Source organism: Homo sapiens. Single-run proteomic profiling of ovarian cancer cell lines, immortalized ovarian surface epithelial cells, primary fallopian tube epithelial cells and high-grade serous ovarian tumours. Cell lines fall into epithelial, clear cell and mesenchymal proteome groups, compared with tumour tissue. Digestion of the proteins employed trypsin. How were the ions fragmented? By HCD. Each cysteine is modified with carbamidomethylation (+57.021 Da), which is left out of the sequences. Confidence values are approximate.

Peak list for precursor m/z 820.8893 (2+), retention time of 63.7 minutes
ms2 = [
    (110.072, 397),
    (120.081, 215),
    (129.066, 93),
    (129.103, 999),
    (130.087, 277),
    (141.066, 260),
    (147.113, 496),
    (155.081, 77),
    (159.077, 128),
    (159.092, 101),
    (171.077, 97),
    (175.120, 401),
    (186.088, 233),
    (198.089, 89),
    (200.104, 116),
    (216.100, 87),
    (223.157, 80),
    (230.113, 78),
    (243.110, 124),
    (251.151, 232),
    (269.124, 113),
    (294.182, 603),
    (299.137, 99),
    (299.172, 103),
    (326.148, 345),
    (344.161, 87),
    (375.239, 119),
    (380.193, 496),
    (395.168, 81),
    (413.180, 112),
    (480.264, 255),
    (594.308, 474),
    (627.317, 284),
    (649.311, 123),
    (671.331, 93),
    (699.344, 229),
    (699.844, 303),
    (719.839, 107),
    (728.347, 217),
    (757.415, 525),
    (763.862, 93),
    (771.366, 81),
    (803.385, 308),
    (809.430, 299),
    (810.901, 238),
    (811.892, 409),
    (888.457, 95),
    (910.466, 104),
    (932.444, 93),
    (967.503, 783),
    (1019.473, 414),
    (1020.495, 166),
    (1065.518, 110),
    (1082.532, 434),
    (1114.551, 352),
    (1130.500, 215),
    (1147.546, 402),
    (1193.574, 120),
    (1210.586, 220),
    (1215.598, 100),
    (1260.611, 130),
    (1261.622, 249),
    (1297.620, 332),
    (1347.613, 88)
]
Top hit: GGAGTSQDGTSKNWFK (near certain, 99%)
Molecular formula: C70H105N21O25
Precursor error: +3.0 ppm
Share of listed intensity explained: 58%
Source protein: Nuclear RNA export factor 1 (NXF1, Q9UBU9)
Protein's organism: Homo sapiens
Explained peaks: 120.081 imm F, 129.066 internal GA, 129.103 y1-H2O, 130.087 y1-NH3, 141.066 internal GT-H2O, 147.113 y1, 159.077 internal GT, 159.092 imm W, 186.088 b3, 198.089 internal SQ-H2O, 216.100 internal SQ, 230.113 internal AGT, 243.110 b4, 294.182 y2, 326.148 b5-H2O, 344.161 b5, 413.180 b6-H2O, 480.264 y3, 594.308 y4, 649.311 y11^2+, 699.844 y12^2+, 719.839 y13-NH3^2+, 728.347 y13^2+, 763.862 y14^2+, 809.430 y6, 811.892 precursor-H2O^2+, 910.466 y7, 967.503 y8, 1065.518 y9-NH3, 1082.532 y9, 1193.574 y10-NH3, 1210.586 y10, 1297.620 y11, 1347.613 b14